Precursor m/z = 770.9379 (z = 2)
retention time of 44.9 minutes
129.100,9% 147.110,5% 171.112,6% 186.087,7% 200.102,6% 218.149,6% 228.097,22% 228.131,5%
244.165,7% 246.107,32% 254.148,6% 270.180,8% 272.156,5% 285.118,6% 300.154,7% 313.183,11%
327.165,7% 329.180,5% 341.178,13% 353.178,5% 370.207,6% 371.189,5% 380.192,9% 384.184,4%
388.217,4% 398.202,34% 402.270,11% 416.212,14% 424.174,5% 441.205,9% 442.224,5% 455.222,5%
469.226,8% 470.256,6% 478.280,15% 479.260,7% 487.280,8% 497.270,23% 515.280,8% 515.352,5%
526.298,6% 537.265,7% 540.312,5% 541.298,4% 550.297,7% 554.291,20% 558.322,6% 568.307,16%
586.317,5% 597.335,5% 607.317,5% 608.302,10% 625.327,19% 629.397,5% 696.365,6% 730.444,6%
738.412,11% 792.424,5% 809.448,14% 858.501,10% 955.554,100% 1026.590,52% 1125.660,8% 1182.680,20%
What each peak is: 147.110 is y1 +K, 218.149 is y2 +A, 402.270 is y4 +AL, 515.352 is y5 +I, 629.397 is y6 +N, 730.444 is y7 +T, 858.501 is y9 +GA, 955.554 is y10 +P, 478.280 is y10^2, 1026.590 is y11 +A, 1125.660 is y12 +V, 1182.680 is y13 +G, 246.107 is b3 +SGT, 416.212 is b5 +LG, 515.280 is b6 +V, 586.317 is b7 +A, 228.097 is b3-18, 341.178 is b4-18, 398.202 is b5-18, 497.270 is b6-18, 568.307 is b7-18, 388.217 is a5, 558.322 is a7, 171.112 is LG internal, 228.131 is NI internal, 270.180 is LGV internal, 327.165 is PGAT internal, 329.180 is TNI internal, 441.205 is PGATN internal, 554.291 is PGATNI internal
Best match: SGTLGVAPGATNIALAK [0.99]
Theoretical neutral mass: 1539.8621 Da; Mass error: -0.5 ppm; Intensity explained: 67%; Backbone bonds with an ion: 12 of 16; From protein: Uncharacterized protein (PTTT1_LOCUS9679, A0A8J9TG44); Location: 185-201; Neutral mass: 1539.861 Da; Order taken from the database: S1-T3, G9-A10, A14-L15

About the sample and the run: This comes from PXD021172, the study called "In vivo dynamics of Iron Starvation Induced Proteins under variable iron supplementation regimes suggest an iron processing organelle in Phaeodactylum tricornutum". The sample material stems from Phaeodactylum tricornutum. Sample details: material: cells. Protease: trypsin. The spectra were recorded on Q Exactive Plus.